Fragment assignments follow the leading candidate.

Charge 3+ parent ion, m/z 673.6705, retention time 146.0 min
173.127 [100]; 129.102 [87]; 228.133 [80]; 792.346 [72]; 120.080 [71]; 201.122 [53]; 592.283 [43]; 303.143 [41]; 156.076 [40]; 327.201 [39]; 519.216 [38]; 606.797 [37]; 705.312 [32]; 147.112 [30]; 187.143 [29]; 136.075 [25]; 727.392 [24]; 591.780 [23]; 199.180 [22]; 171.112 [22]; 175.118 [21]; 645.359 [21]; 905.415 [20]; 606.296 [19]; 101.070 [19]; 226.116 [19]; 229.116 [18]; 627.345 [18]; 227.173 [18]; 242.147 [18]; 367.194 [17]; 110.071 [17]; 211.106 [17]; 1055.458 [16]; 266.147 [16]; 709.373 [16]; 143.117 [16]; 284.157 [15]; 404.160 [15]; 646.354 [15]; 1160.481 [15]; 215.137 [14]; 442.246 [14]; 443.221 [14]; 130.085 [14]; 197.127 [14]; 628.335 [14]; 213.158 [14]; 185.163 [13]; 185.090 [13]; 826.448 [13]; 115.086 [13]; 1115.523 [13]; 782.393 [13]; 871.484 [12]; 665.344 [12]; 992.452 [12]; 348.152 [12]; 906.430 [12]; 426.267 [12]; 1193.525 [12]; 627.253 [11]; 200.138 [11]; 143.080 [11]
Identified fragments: 101.070: imm. Q | 110.071: imm. H | 120.080: imm. F | 156.076: y1 | 200.138: a2 | 211.106: b2-NH3 | 228.133: b2 | 303.143: y2 | 327.201: b3 | 426.267: b4 | 519.216: y4 | 705.312: y6 | 709.373: b7-H2O | 727.392: b7 | 792.346: y7 | 826.448: b8 | 992.452: y9 | 1193.525: y12
Best candidate: VQVVATEVGGSSLSSVSEFH
Probability correct: 0.99
PTMs: none
Molecular formula: C87H139N23O32
Theoretical neutral mass: 2017.9956 Da
Precursor error: -3.0 ppm
Explained intensity: 36%
Bonds covered: 11 of 19
Organism: Homo sapiens
Precursor neutral mass: 2017.990 Da

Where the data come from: Source species: Homo sapiens. Sample conditions: material: colorectal tissue, microdissected cells (FFPE); clinical group: adenoma. Spectra were acquired by HCD fragmentation.